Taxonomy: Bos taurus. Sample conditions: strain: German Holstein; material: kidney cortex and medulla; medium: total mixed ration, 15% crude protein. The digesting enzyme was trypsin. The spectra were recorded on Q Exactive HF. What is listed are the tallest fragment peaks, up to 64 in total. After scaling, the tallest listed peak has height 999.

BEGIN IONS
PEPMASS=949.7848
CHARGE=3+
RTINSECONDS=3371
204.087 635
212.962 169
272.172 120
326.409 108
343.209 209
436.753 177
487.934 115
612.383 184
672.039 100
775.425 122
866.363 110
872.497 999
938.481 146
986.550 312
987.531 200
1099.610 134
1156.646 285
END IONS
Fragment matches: 272.172 is y2; 343.209 is y3; 612.383 is y6; 872.497 is y8; 436.753 is y8^2; 986.550 is y9; 1156.646 is y11
Candidate: TGGGGGGSGNHPQGPDASAEGLNPYGLVAPR - 60%